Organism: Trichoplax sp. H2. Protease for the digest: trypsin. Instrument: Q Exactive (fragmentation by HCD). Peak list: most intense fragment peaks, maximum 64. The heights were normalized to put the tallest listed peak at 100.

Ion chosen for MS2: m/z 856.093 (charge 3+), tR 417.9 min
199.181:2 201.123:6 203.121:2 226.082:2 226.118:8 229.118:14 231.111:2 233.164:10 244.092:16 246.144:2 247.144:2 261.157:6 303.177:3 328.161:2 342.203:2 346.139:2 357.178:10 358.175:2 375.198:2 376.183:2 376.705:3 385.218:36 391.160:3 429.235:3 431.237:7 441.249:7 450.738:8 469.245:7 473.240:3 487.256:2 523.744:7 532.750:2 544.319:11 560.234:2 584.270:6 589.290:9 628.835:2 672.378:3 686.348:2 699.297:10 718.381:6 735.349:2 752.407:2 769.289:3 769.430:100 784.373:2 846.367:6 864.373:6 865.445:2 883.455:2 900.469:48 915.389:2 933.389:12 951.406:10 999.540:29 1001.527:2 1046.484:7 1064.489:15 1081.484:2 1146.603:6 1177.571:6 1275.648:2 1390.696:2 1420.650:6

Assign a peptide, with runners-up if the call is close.
EPFIDDFSILDQFVMPQLQQR [0.99]

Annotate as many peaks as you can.
internal SI at 201.12, internal PQ at 226.12, internal ID at 229.12, internal FI-CO at 233.16, internal DQ at 244.09, internal FV at 247.14, internal FI at 261.16, y2 at 303.18, internal ILD at 342.20, internal LDQ at 357.18, internal QFV at 375.20, internal FID at 376.18, y6-NH3++ at 376.71, y6++ at 385.22, internal DQF at 391.16, internal SILD at 429.24, y3 at 431.24, y7++ at 450.74, b4-H2O at 469.25, internal PFID at 473.24, b4 at 487.26, y4 at 544.32, b5-H2O at 584.27, y5 at 672.38, y11-H2O++ at 686.35, b6-H2O at 699.30, y6-NH3 at 752.41, y6 at 769.43, b7-H2O at 846.37, b7 at 864.37, y7 at 900.47, b8-H2O at 933.39, b8 at 951.41, y8 at 999.54, b9-H2O at 1046.48, b9 at 1064.49, y9 at 1146.60, b10 at 1177.57, b12 at 1420.65